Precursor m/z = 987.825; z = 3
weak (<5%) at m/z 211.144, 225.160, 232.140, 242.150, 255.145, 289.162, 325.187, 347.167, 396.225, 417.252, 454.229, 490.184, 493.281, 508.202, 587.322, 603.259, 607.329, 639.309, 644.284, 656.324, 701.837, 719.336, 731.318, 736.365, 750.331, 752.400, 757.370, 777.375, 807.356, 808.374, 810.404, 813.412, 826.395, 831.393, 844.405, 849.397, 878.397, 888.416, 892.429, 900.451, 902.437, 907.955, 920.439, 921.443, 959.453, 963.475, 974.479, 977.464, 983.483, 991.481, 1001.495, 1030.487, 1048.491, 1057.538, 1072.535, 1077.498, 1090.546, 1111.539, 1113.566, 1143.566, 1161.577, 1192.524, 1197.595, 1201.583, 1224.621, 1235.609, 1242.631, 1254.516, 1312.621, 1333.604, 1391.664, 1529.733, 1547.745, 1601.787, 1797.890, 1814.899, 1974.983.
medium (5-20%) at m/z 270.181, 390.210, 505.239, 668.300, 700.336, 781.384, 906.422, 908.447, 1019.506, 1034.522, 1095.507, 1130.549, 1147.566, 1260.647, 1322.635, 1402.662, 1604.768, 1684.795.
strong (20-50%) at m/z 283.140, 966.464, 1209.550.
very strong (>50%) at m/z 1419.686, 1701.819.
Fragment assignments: internal LP = 211.144 | internal LQ = 242.150 | b(3) = 270.181 | internal PGQ = 283.140 | y(2) = 289.162 | internal PLN = 325.187 | y(3) = 390.210 | internal QLPG = 396.225 | b(4) = 417.252 | internal PLNE = 454.229 | internal PGQPL = 493.281 | y(4) = 505.239 | b(6)-H2O = 587.322 | internal PLNEGQ = 639.309 | y(5) = 668.300 | y(12)-NH3++ = 701.837 | b(8) = 777.375 | y(6) = 781.384 | b(9)-H2O = 888.416 | b(9) = 906.422 | y(16)++ = 907.955 | y(17)-NH3++ = 963.475 | y(8) = 966.464 | b(10)-H2O = 1001.495 | b(10) = 1019.506 | y(9)-H2O = 1077.498 | y(9) = 1095.507 | b(11) = 1147.566 | y(10)-NH3 = 1192.524 | y(10) = 1209.550 | b(12)-H2O = 1242.631 | b(12) = 1260.647 | y(11) = 1322.635 | y(12)-NH3 = 1402.662 | y(12) = 1419.686 | y(13)-H2O = 1529.733 | y(13) = 1547.745 | y(14) = 1604.768 | y(15)-NH3 = 1684.795 | y(15) = 1701.819 | y(16)-NH3 = 1797.890 | y(16) = 1814.899
Peptide matches:
1) VAVFSTGDELQLPGQPLNEGQIYDTNR (99%)
Calculated mass: 2960.4516 Da; Share of listed intensity explained: 74%; Bond coverage: 19 of 26; Precursor neutral mass: 2960.453 Da

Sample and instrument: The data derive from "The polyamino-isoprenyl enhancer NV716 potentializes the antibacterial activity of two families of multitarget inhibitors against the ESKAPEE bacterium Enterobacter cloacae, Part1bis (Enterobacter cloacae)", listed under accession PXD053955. The sample was taken from Enterobacter cloacae. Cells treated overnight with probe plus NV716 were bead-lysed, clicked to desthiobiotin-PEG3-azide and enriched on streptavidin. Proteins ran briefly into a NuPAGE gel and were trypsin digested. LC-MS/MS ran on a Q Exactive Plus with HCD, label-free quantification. Sample conditions: strain: ATCC 23355; material: cell lysate; extract: streptavidin enrichment of click-labelled proteins. Digestion of the proteins employed trypsin. Instrument | Q Exactive Plus. The peak lists were processed by MaxQuant, which moves fragments of known charge to their 1+ m/z.